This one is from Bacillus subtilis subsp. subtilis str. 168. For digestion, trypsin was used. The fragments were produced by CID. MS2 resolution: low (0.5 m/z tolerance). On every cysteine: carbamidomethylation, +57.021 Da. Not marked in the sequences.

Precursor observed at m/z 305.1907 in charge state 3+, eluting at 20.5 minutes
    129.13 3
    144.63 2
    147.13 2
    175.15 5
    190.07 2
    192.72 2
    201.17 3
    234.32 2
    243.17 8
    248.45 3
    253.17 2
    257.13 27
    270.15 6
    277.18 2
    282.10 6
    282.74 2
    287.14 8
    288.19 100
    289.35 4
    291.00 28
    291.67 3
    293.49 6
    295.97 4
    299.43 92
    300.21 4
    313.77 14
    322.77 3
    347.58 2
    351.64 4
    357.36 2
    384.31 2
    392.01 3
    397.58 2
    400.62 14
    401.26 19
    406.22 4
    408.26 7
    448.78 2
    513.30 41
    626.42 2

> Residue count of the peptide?
The peptide has 7 residues.

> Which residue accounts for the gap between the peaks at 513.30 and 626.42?
The peaks are 113.12 apart, matching leucine or isoleucine (L/I) with residue mass 113.08.

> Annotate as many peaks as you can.
y1 +R 175.15, y2 +I 288.19, y3 +I 401.26, y3^2+ 201.17, y5^2+ +NE 322.77, y6^2+ +R 400.62, b4 513.30, b5 +I 626.42, b2-17 253.17, b5^2+ or y5-18^2+ 313.77, p-18^3+ 299.43

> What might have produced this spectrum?
IRNEIIR - secure, 99%

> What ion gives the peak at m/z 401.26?
That peak, m/z 401.26, is y3: the last 3 residues (IIR), charge 1+.

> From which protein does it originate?
Asparagine--tRNA ligase (asnS, P39772), residues 132 to 138.

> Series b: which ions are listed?
b4 and b5.